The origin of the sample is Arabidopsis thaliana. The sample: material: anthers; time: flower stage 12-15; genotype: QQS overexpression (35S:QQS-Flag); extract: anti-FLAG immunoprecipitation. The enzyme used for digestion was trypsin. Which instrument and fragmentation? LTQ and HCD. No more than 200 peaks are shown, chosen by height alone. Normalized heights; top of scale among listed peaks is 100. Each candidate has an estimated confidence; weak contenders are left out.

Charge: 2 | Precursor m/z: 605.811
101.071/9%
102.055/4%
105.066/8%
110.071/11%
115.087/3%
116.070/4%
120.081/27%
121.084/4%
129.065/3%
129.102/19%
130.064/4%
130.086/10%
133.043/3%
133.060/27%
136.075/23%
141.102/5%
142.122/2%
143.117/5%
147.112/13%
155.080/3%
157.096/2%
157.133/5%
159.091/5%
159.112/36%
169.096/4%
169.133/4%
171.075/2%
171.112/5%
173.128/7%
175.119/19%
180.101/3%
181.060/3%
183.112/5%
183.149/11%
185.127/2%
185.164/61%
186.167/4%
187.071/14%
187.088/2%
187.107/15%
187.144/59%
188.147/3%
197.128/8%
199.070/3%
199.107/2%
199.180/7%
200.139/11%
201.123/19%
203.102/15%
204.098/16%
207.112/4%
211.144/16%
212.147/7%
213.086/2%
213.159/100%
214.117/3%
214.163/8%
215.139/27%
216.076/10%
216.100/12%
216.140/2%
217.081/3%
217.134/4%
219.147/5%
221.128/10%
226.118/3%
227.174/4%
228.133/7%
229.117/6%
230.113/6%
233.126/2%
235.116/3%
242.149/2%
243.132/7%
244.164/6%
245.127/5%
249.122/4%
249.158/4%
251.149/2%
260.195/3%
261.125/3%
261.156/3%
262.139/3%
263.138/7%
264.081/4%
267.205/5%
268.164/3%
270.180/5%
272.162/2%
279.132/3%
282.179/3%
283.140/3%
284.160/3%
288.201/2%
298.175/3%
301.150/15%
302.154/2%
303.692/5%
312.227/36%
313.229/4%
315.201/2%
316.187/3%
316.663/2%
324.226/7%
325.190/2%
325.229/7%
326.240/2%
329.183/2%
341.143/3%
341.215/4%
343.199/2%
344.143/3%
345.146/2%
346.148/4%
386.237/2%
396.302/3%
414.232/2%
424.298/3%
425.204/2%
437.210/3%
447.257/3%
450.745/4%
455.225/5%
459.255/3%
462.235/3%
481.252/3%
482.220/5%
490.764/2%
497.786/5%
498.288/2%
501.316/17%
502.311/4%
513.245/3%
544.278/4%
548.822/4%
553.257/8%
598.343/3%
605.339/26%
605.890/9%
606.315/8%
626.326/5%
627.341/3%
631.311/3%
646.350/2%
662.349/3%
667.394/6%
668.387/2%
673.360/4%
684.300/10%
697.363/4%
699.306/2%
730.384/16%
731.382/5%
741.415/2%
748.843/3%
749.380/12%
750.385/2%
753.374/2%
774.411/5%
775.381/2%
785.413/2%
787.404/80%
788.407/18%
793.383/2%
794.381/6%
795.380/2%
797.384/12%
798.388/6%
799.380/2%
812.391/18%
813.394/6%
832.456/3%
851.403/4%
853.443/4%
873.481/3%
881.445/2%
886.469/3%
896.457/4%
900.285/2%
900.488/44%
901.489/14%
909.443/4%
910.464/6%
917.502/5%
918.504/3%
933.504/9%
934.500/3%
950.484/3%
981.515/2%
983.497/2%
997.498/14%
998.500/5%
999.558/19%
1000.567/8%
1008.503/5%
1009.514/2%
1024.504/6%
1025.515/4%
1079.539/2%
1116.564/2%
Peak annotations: 147.112 = y1, 262.139 = y2, 425.204 = y3, 482.220 = y4, 553.257 = y5, 684.300 = y6, 797.384 = y7, 910.464 = y8, 1024.504 = y9, 187.107 = b2, 301.150 = b3, 414.232 = b4, 129.102 = y1-H2O, 130.086 = y1-NH3, 169.096 = b2-H2O, 283.140 = b3-H2O, 159.112 = a2, 386.237 = a4, 136.075 = immonium Y, 302.154 = b3 13C, 798.388 = y7 13C, 1025.515 = y9 13C
Leading candidate: SVNILMAGYDK
Estimated confidence: 90%
PTMs: none | Formula: C53H87N13O17S | Calculated mass: 1209.6064 Da | Bond coverage: 9 of 10 | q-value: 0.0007